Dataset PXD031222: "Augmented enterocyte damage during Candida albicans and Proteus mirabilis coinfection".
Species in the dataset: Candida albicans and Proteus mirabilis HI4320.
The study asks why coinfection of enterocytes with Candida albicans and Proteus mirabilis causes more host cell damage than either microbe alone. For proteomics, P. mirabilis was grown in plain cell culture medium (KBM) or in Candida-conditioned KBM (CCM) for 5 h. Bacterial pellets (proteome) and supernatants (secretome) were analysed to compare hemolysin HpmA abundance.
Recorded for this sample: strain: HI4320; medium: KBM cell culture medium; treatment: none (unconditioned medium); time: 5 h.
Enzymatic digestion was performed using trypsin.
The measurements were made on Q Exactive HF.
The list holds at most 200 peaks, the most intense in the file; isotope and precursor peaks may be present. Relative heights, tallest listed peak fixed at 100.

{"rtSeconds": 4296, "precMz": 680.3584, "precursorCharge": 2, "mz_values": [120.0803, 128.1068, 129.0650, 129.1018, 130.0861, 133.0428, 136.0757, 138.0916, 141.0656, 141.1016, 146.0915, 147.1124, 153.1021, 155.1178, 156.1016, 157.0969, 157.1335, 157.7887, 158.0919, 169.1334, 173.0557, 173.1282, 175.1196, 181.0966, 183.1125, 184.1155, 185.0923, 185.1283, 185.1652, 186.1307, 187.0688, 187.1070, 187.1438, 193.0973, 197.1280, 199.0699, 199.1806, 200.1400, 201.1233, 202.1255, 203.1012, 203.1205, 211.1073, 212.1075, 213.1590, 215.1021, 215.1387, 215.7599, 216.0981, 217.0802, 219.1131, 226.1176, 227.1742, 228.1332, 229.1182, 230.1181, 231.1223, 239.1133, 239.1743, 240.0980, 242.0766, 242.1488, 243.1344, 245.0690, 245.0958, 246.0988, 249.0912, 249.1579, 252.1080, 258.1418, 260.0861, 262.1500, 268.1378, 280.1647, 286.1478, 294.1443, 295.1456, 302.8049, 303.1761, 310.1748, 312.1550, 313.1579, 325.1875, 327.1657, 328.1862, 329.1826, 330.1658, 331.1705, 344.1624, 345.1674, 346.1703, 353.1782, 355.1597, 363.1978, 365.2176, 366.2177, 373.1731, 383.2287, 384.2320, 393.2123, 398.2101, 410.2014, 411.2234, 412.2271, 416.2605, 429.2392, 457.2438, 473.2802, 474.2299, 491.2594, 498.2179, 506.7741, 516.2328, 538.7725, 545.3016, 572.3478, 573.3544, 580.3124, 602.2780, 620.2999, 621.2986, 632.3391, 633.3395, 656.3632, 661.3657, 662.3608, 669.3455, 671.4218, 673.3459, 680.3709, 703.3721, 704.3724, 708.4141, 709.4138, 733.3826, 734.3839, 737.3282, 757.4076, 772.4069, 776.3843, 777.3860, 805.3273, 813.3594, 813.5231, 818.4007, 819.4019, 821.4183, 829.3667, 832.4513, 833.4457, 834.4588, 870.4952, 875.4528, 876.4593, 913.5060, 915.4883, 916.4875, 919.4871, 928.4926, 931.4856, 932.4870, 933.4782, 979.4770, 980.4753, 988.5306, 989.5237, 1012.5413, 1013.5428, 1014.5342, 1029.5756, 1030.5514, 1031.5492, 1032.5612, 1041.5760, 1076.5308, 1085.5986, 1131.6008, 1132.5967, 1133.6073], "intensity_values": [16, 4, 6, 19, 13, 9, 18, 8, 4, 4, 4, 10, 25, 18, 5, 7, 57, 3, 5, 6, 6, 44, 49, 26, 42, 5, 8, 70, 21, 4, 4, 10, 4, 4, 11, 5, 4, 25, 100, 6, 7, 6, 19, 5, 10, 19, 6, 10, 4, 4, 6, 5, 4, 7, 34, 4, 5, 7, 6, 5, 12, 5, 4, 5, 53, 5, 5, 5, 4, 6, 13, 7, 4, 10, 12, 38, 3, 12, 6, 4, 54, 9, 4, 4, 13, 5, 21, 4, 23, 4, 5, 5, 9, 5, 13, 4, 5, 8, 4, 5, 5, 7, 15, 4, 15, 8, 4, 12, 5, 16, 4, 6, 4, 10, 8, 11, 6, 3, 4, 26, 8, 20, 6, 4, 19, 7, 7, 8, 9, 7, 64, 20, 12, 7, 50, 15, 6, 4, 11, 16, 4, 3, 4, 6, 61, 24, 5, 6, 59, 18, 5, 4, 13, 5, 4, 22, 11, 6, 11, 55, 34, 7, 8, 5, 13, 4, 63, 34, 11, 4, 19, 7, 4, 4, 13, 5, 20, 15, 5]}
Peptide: EVTVLDASELQR (0.99)
Elemental formula: C57H98N16O22; Theoretical neutral mass: 1358.7042 Da; Error: -1.4 ppm; Explained intensity: 36%; Backbone bonds with an ion: 10 of 11; Source protein: Alpha-2-macroglobulin (PMI1851, B4EZT9); Location: 103-114; Protein's organism: Proteus mirabilis; Order not fixed by the main ion series: E1-V2
Assignments: 175.1196: y1; 303.1761: y2; 416.2605: y3; 545.3016: y4; 632.3391: y5; 703.3721: y6; 818.4007: y7; 931.4856: y8; 1030.5514: y9; 1131.6008: y10; 229.1182: b2; 330.1658: b3; 429.2392: b4; 158.0919: y1-NH3; 286.1478: y2-NH3; 457.2438: y8-H2O++; 1012.5413: y9-H2O; 506.7741: y9-H2O++; 211.1073: b2-H2O; 312.1550: b3-H2O; 411.2234: b4-H2O; 201.1233: a2; 328.1862: internal VLD; 202.1255: a2 13C; 313.1579: b3-H2O 13C; 331.1705: b3 13C; 412.2271: b4-H2O 13C; 633.3395: y5 13C; 704.3724: y6 13C; 819.4019: y7 13C; 932.4870: y8 13C; 1013.5428: y9-H2O 13C; 1031.5492: y9 13C; 1032.5612: y9 13C2; 1132.5967: y10 13C; 1133.6073: y10 13C2